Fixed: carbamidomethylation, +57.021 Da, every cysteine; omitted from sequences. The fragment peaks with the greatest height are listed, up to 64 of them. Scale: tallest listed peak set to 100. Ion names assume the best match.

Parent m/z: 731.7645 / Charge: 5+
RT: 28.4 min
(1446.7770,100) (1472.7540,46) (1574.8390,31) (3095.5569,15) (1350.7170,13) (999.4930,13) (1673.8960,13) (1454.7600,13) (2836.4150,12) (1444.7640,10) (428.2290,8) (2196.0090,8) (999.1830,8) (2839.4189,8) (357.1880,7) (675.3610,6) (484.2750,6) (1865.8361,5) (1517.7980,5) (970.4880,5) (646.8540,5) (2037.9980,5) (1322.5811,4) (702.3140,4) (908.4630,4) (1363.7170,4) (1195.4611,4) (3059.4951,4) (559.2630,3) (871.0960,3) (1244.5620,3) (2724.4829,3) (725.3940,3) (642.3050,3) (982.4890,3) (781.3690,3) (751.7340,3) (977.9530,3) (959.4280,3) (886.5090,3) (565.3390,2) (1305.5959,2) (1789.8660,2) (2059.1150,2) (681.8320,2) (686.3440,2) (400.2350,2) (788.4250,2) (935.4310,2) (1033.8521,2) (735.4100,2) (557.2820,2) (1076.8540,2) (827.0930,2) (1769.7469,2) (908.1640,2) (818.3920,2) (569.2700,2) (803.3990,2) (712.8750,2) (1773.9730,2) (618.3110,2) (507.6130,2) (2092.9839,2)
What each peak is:
- 886.5090: y8
- 646.8540: y11 2+ +YSR
- 675.3610: y12 2+ +G
- 1446.7770: y13 +P
- 1517.7980: y14 +A
- 1574.8390: y15 +G
- 1673.8960: y16 +V
- 1454.7600: y28 2+
- 999.1830: y29 3+ +S
- 357.1880: b3 +LGW
- 428.2290: b4 +A
- 559.2630: b5 +M
- 818.3920: b8 +TSA
- 1769.7469: b17
- 642.3050: b6-H2O
- 1865.8361: b18-NH3
- 400.2350: a4
Top candidate: LGWAMTSADLNQDGHGDLVVGAPGYSRPGHIHIGR, 90%
Calculated monoisotopic mass: 3653.7910 Da
Mass error: -1.3 ppm
Bond coverage: 14 of 34
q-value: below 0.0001
From protein: Phosphatidylinositol-glycan-specific phospholipase D (GPLD1, P80108)
Protein positions: 381-415
Order not shown by the fragments: L1-W3, D9-D17, L18-V19, Y25-R27, P28-R35

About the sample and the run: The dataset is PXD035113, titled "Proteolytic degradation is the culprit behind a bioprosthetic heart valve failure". Sample: Homo sapiens. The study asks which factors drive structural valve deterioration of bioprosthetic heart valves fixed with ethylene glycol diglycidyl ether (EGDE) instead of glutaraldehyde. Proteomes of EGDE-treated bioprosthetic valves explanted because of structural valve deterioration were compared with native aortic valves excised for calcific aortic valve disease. Protein digestion was performed with trypsin. Spectra were acquired on maXis.